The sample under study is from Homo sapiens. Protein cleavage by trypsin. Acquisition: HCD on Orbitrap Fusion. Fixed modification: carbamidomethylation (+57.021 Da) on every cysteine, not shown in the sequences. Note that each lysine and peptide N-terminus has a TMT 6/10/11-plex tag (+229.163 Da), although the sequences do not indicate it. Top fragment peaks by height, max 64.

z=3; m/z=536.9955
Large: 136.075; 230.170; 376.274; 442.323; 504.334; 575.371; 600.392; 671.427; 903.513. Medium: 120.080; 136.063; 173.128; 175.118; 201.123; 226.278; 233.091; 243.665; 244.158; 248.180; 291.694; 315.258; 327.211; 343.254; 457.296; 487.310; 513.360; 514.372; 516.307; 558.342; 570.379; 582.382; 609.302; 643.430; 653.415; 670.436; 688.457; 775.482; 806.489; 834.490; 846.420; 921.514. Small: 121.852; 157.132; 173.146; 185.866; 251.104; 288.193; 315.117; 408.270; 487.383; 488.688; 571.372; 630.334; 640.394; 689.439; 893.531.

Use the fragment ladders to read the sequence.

The precursor at m/z 536.9955, charge 3+, has a neutral mass of 1607.965 Da.

The y series is read from the C-terminus and starts from water plus a proton (19.018):
y1 376.274: +357.256 = K(+229.16)
y2 504.334: +128.060 = Q
y3 575.371: +71.037 = A
y4 688.457: +113.086 = L/I
y5 775.482: +87.025 = S
From the last y ion to the intact peptide (MH+): 833.49 = a gap, left open

b ions read from the N-terminal end; the starting point is a proton (1.007):
b1 343.254: +342.247 = L/I with the terminal +229.16
b2 442.323: +99.069 = V
b3 513.360: +71.037 = A
b4 600.392: +87.032 = S
b5 671.427: +71.035 = A
b6 834.490: +163.063 = Y
b7 921.514: +87.024 = S

The sequence assigned to this spectrum is LVASAYSIAQK, and its computed mass is 1607.965 Da. Note that the steps do not separate L from I.

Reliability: 0.99
Matched peaks:
imm. Y	136.075
SI-CO internal	173.128
SI internal	201.123
cleaved tag	230.170
YS-H2O internal	233.091
y2-NH3(2+)	244.158
YS internal	251.104
y3(2+)	288.193
a1	315.258
b1	343.254
y1	376.274
b2	442.323
y2-NH3	487.310
y2	504.334
b3	513.360
y3-NH3	558.342
y3	575.371
b4-H2O	582.382
b4	600.392
a5	643.430
b5-H2O	653.415
b5	671.427
y4	688.457
y5	775.482
b6	834.490
a7	893.531
b7-H2O	903.513
b7	921.514